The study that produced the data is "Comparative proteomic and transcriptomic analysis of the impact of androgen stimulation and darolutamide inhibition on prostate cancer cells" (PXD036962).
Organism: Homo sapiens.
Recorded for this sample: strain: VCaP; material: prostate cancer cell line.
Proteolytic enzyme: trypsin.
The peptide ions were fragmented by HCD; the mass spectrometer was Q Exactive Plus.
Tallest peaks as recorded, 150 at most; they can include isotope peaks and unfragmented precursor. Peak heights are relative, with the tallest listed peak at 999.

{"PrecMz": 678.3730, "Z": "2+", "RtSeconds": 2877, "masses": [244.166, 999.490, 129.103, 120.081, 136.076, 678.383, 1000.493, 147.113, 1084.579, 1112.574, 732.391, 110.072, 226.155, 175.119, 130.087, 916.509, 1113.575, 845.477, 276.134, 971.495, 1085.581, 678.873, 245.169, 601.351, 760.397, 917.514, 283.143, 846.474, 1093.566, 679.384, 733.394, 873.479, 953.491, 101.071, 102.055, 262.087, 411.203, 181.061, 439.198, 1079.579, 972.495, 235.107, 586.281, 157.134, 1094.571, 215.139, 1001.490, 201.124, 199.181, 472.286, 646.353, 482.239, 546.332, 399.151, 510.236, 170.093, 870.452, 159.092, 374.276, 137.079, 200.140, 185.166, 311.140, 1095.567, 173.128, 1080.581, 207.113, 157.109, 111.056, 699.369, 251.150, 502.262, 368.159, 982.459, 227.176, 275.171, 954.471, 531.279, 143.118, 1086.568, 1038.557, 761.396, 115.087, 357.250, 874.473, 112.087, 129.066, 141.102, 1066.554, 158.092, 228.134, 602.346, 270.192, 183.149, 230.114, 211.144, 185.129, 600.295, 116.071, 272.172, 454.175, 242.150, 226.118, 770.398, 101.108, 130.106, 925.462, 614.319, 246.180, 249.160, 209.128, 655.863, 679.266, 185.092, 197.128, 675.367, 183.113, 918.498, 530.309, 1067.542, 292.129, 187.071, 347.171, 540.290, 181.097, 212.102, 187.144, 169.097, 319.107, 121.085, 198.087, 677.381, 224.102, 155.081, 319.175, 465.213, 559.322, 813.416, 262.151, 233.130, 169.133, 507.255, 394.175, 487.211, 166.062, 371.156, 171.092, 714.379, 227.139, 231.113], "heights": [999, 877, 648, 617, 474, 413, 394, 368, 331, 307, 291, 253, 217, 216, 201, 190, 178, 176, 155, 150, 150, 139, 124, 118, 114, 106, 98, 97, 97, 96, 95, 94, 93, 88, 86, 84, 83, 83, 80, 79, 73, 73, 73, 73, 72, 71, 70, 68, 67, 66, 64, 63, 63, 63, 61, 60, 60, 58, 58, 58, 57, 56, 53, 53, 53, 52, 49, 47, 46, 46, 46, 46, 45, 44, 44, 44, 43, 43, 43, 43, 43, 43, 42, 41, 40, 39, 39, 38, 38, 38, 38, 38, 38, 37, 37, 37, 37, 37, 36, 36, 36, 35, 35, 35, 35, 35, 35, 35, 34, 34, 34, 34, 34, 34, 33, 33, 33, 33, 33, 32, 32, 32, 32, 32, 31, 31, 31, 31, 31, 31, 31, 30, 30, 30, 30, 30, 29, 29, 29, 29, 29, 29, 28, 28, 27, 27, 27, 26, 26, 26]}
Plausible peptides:
1. RIPYAPS[+27.9949]GEIPK (confidence 85%)
2. something unlisted (confidence 15%)
Modifications: formylation on S7 | Theoretical neutral mass: 1354.7245 Da | Bonds covered: 7 of 11 | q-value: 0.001 | Protein's organism: Homo sapiens | Precursor neutral mass: 1354.731 Da | Order not fixed by the main ion series: R1-I2, P3-Y4, P6-G8
Interpreted peaks:
101.108 → immonium K
102.055 → immonium E
112.087 → immonium R-NH3
129.103 → y1-H2O
130.087 → y1-NH3
130.106 → y1-H2O isotope
136.076 → immonium Y
137.079 → immonium Y isotope
147.113 → y1
226.155 → y2-H2O
227.139 → y2-NH3
244.166 → y2
245.169 → y2 isotope
270.192 → b2
357.250 → y3
399.151 → int. PS[+27.9949]GE
530.309 → b4
601.351 → b5
870.452 → b8
971.495 → a9
972.495 → a9 isotope
982.459 → b9-NH3
999.490 → b9
1000.493 → b9 isotope
1001.490 → b9 2nd isotope
1084.579 → a10
1085.581 → a10 isotope
1112.574 → b10
1113.575 → b10 isotope